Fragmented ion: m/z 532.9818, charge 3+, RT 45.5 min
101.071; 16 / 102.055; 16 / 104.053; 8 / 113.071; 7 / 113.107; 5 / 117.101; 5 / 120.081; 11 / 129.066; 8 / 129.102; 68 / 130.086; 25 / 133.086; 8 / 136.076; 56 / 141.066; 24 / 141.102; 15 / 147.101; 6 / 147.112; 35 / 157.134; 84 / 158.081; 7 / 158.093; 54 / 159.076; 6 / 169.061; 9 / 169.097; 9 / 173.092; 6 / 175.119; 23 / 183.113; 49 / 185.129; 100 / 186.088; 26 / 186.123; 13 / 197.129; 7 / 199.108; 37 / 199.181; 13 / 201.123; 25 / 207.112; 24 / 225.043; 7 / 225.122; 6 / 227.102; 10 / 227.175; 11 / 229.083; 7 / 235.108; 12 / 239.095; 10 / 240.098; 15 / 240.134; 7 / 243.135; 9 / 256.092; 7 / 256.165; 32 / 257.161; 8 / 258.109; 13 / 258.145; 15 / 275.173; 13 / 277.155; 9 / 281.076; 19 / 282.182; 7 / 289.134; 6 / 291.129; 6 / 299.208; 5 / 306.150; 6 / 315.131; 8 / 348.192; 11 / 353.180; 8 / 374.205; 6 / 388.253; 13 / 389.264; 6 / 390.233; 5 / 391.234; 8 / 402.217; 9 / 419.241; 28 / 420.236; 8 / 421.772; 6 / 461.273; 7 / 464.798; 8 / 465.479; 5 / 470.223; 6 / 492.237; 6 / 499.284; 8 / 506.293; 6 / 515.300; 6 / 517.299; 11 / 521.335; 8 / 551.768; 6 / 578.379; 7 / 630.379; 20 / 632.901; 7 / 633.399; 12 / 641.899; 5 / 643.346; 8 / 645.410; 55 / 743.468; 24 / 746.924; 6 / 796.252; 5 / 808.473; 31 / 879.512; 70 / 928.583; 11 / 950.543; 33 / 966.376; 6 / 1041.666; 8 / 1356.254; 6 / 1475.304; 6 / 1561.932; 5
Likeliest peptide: NAEQILK(cam)IIELQK
Estimated confidence: 0.90
Not ruled out: n/a
PTMs: carbamidomethylation on K7
Molecular formula: C71H125N19O22
Calculated mass: 1595.9247 Da
Mass error: -0.7 ppm
Matched intensity: 30%
Backbone bonds with an ion: 10 of 12
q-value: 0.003
From protein: Leucine-rich repeat-containing protein DDB_G0290503 isoform X1 (LOC106569441, A0ABM3CUI0)
Organism: Salmo salar
Neutral mass: 1595.924 Da
Order taken from the database: N1-A2, Q4-I5
Peak labels:
* 101.071 = immonium Q
* 102.055 = immonium E
* 129.102 = y(1)-H2O+
* 130.086 = y(1)-NH3+
* 147.112 = y(1)+
* 158.093 = a(2)+
* 169.061 = b(2)-NH3+
* 186.088 = b(2)+
* 257.161 = y(2)-H2O+
* 258.145 = y(2)-NH3+
* 275.173 = y(2)+
* 315.131 = b(3)+
* 388.253 = y(3)+
* 464.798 = y(7)++
* 499.284 = y(4)-H2O+
* 517.299 = y(4)+
* 521.335 = y(8)++
* 630.379 = y(5)+
* 632.901 = y(10)-H2O++
* 633.399 = y(10)-NH3++
* 641.899 = y(10)++
* 743.468 = y(6)+
* 928.583 = y(7)+
* 950.543 = b(8)-NH3+
* 1041.666 = y(8)+

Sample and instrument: The origin of the sample is Salmo salar. Experimental condition: material: blood serum. Enzyme used for proteolysis: trypsin. The fragmentation method was HCD, and the measurements were made on Q Exactive.